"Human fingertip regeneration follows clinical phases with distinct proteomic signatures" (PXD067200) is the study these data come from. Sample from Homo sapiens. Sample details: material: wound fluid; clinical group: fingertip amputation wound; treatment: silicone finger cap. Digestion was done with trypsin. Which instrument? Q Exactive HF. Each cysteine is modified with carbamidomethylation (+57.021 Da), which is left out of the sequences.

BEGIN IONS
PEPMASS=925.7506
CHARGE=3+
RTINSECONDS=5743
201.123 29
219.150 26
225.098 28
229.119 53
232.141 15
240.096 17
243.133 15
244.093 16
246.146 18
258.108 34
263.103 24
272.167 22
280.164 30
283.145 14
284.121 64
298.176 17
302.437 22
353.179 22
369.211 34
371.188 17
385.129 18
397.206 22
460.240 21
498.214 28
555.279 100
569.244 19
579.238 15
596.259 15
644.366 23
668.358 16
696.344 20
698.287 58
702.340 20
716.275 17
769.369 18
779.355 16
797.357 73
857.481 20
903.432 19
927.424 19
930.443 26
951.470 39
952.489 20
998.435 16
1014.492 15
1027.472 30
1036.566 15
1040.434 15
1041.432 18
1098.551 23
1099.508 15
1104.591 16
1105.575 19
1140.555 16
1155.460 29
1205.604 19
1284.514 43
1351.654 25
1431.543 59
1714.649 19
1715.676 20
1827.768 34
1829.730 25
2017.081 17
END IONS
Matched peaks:
* 225.098 = b2 +SH
* 385.129 = b3 +C
* 498.214 = b4 +I
* 569.244 = b5 +A
* 698.287 = b6 +E
* 797.357 = b7 +V
* 1040.434 = b9 +EN
* 1155.460 = b10 +D
* 1284.514 = b11 +E
* 1431.543 = b12 +M[Oxidation]
* 716.275 = b12^2
* 1714.649 = b15 +PAD
* 1827.768 = b16 +L
* 229.119 = y2-H2O
* 930.443 = y9-H2O
* 779.355 = b7-H2O
* 258.108 = AAD internal
* 280.164 = LPS-H2O internal
* 284.121 = PAD internal
* 298.176 = LPS internal
* 369.211 = PSLA internal
* 371.188 = LAAD internal
* 397.206 = PADL internal
* 1041.432 = b9+i
Likeliest peptide: SHCIAEVENDEM[Oxidation]PADLPSLAADFVE
ID confidence: 0.90
Also possible: none close
Share of listed intensity explained: 47%; Bond coverage: 12 of 24; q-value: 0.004; Protein's organism: Homo sapiens; Measured neutral mass: 2774.230 Da; Peptide ends: one end was not made by the enzyme